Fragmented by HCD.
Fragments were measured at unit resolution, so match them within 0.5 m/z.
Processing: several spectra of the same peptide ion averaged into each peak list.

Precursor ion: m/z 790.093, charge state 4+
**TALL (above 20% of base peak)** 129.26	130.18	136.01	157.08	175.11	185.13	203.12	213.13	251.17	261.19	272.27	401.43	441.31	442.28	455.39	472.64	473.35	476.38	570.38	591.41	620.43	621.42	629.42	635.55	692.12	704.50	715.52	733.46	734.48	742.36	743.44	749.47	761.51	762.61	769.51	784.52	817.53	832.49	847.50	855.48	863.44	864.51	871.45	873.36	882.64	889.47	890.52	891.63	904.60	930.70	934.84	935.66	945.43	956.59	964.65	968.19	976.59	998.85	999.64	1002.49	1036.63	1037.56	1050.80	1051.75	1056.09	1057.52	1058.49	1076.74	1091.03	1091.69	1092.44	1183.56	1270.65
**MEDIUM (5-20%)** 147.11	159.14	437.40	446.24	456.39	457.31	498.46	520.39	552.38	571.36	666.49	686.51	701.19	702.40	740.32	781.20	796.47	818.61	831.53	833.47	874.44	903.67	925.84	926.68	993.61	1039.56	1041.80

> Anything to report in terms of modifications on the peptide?
Yes, the peptide is modified: oxidation on M3 and carbamidomethylation on C16.

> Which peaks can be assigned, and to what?
147.11 -> y(1); 261.19 -> y(3); 455.39 -> y(5); 570.38 -> y(6); 733.46 -> y(7); 832.49 -> y(8); 889.47 -> y(9); 1036.63 -> y(10); 1183.56 -> y(11); 1270.65 -> y(12); 686.51 -> y(13)++; 1002.49 -> y(18)++; 1050.80 -> y(19)++; 203.12 -> b(2); 873.36 -> b(8); 1057.52 -> b(10); 635.55 -> b(12)++; 692.12 -> b(13)++; 749.47 -> b(14)++; 129.26 -> y(1)-H2O; 552.38 -> y(6)-H2O; 1039.56 -> b(10)-H2O; 935.66 -> b(17)-H2O++; 175.11 -> a(2); 437.40 -> b(8)++ or y(5)-H2O; 855.48 -> b(8)-H2O or y(24)+++; 136.01 -> immonium Y; 456.39 -> y(5) M+1; 571.36 -> y(6) M+1; 734.48 -> y(7) M+1; 833.47 -> y(8) M+1; 874.44 -> b(8) M+1; 890.52 -> y(9) M+1; 1037.56 -> y(10) M+1; 1058.49 -> b(10) M+1

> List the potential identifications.
1. TTM[Oxidation]EDAHAALPDLDEC[Carbamidomethyl]TSFFGVYDGHGGK: 0.99

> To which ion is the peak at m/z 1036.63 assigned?
m/z: 1036.63 | Ion: y(10) | Description: the last 10 residues (FGVYDGHGGK), charge 1+

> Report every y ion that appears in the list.
y1, y3, y5, y6, y7, y8, y9, y10, y11, y12, y13, y18 and y19.

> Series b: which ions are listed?
b2, b8, b10, b12, b13 and b14.